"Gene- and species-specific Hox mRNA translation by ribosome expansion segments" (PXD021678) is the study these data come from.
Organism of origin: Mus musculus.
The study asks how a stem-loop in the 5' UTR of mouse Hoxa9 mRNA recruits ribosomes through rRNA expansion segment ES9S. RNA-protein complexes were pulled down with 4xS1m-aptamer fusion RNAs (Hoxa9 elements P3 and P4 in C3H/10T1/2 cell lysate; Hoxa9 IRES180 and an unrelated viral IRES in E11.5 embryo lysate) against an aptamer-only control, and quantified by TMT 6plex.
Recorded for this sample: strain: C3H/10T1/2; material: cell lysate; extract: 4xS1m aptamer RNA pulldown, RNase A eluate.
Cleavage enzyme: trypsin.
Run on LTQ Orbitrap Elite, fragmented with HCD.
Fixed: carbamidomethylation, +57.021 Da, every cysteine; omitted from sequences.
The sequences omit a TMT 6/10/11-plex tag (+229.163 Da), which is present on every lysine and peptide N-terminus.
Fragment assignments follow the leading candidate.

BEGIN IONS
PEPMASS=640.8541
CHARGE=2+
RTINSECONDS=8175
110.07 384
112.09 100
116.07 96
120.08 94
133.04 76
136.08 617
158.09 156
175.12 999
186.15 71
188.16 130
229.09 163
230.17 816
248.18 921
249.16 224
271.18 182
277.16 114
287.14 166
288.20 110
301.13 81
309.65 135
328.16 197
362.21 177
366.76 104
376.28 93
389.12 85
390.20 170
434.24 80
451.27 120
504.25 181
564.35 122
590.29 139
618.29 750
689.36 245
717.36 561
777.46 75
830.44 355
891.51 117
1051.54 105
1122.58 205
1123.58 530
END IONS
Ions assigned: y1 (175.12); y2 (288.20); y3 (451.27); y4 (564.35); y6 (777.46); y7 (891.51); b1 (390.20); b2 (504.25); b3 (618.29); b4 (717.36); b5 (830.44); y1-NH3 (158.09); y2-NH3 (271.18); y3-NH3 (434.24); a1 (362.21); a3 (590.29); a4 (689.36); NN internal (229.09); LY-CO internal (249.16); LY internal (277.16); NNV internal (328.16); immonium R-NH3 (112.09); immonium C(cam) (133.04); immonium Y (136.08); whole tag (230.17)
Best match: CNNVLYIR 99%
Elemental formula: C53[13C]4H94N15[15N]O15S; Theoretical neutral mass: 1279.6910 Da; Mass error: +2.1 ppm; Intensity explained: 68%; Backbone bonds with an ion: 7 of 7; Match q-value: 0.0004; From protein: Small nuclear ribonucleoprotein F (Snrpf, P62307); Protein's organism: Mus musculus; Residues the ladder does not order: none